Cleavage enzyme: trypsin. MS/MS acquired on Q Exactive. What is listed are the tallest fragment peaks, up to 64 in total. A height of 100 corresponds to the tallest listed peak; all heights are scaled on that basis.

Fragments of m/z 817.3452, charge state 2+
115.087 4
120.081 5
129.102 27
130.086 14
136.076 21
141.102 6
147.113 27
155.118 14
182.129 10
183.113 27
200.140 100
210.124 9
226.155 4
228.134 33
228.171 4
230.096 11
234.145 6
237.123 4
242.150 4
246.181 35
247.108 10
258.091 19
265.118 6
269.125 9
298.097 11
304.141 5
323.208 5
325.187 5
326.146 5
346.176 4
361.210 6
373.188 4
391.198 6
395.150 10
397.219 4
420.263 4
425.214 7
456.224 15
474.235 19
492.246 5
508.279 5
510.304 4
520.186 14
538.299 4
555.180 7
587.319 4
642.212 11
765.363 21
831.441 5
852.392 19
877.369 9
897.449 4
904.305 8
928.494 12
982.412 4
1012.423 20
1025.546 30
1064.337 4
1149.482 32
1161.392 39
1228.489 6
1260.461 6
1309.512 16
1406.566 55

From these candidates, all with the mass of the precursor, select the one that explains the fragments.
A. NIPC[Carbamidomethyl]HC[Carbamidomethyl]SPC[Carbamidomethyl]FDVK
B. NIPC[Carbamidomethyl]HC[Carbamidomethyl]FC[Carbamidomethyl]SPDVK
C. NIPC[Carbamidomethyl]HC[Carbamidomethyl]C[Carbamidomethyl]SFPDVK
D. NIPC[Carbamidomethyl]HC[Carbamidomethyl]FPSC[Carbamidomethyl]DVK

Chosen: A (NIPC[Carbamidomethyl]HC[Carbamidomethyl]SPC[Carbamidomethyl]FDVK). The counts of b and y ions that match are 12 for A, 10 for B, 10 for C and 10 for D.

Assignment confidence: almost certain, 99%
Fragment ions: 200.140 a2 | 1406.566 y11 | 246.181 y2 | 228.134 b2 | 1149.482 y9 | 129.102 y1-H2O | 147.113 y1 | 765.363 y6 | 1012.423 y8 | 258.091 internal-PC[Carbamidomethyl] | 852.392 y7 | 1309.512 y10 | 520.186 internal-PC[Carbamidomethyl]FD | 130.086 y1-NH3 | 642.212 internal-PC[Carbamidomethyl]HC[Carbamidomethyl]S | 230.096 internal-PC[Carbamidomethyl]-CO | 298.097 internal-C[Carbamidomethyl]H | 395.150 internal-PC[Carbamidomethyl]H | 210.124 b2-H2O | 555.180 internal-PC[Carbamidomethyl]HC[Carbamidomethyl] | 361.210 y3 | 508.279 y4 | 325.187 b3 | 120.081 imm. F | 228.171 y2-H2O